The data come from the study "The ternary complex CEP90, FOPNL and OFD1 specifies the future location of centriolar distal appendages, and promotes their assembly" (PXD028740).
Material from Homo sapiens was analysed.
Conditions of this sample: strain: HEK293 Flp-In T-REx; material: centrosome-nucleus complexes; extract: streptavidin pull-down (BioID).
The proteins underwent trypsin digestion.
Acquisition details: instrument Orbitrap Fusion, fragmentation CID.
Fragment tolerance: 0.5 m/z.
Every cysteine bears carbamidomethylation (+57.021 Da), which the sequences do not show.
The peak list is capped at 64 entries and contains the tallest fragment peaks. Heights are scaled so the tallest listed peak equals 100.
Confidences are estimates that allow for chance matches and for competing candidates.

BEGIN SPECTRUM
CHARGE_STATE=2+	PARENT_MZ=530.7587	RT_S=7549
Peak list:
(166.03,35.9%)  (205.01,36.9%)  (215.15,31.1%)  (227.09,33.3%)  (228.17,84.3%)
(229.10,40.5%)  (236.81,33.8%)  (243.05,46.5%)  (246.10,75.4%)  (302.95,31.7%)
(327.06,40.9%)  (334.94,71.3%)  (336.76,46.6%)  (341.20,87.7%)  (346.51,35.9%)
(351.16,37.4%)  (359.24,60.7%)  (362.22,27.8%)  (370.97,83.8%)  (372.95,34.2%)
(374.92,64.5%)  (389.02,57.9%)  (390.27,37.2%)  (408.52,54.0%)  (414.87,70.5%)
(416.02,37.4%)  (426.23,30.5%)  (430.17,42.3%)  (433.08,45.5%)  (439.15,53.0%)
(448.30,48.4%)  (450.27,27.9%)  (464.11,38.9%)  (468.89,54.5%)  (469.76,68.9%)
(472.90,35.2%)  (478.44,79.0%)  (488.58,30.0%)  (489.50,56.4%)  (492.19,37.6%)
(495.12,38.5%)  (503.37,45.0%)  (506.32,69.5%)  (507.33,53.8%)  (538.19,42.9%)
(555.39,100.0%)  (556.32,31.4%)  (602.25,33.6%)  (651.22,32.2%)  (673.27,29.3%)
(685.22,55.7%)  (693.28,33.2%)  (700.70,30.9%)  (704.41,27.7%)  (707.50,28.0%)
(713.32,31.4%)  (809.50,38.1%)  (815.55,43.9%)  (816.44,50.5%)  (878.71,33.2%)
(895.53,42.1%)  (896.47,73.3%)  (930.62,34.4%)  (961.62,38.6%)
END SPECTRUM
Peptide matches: {"SSALFFGNAF": "99%"}
Modifications: none | Theoretical neutral mass: 1059.5025 Da | Precursor error: +0.3 ppm | Explained intensity: 24% | Bonds covered: 5 of 9 | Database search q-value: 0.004 | Taxon: Homo sapiens | Observed mass: 1059.503 Da
Ion assignments: y1 166.03, b3-H2O 228.17, b3 246.10, b4-H2O 341.20, y3 351.16, b4 359.24, y4-H2O 390.27, b5 506.32, y5 555.39, y5 iso1 556.32, y7 815.55, b9 895.53